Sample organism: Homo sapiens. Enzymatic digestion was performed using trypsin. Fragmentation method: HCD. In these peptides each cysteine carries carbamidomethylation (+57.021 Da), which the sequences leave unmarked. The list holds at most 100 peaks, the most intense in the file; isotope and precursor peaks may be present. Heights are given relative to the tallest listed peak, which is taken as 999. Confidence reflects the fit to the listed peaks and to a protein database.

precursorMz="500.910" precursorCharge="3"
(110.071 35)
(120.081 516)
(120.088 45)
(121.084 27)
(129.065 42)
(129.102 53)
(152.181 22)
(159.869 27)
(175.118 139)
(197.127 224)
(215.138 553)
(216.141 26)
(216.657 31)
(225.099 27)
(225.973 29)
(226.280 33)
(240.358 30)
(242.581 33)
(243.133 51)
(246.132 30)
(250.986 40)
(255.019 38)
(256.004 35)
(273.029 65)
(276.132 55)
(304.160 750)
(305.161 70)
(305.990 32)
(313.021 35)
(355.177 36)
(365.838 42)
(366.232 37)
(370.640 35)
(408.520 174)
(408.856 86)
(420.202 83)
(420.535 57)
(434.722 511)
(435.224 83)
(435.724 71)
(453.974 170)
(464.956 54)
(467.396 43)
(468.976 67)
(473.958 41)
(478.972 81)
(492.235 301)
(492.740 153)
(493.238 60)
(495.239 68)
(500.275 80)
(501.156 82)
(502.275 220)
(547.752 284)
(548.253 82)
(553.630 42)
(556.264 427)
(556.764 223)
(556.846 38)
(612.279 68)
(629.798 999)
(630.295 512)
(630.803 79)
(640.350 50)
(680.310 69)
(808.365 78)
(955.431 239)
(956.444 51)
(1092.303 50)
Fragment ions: y1 = 175.118 | y2 = 304.160 | y7^2 = 434.722 | y8^2 = 492.235 | y9^2 = 556.264 | y10^2 = 629.798 | y10^3 = 420.202 | b2 = 243.133 | y9-NH3^2 = 547.752 | a2 = 215.138 | p-NH3^3 = 495.239 | internal FQ = 276.132 | imm H = 110.071 | imm F = 120.081 | imm F iso1 = 121.084 | a2 iso1 = 216.141 | y2 iso1 = 305.161 | y10^3 iso1 = 420.535 | y7^2 iso1 = 435.224 | y7^2 iso2 = 435.724 | y8^2 iso1 = 492.740 | y8^2 iso2 = 493.238 | y9-NH3^2 iso1 = 548.253 | y9^2 iso1 = 556.764 | y10^2 iso1 = 630.295
Potential peptides:
1. EIFQN[+0.9840]GHVRDER (confidence 99%)
Modifications: deamidation on N5
Monoisotopic mass: 1499.7117 Da
Backbone bonds with an ion: 6 of 11
Source protein: Tryptophan 2,3-dioxygenase (TDO2, P48775)
Species: Homo sapiens
Residues whose order the peaks leave open: E1-I2, G6-D10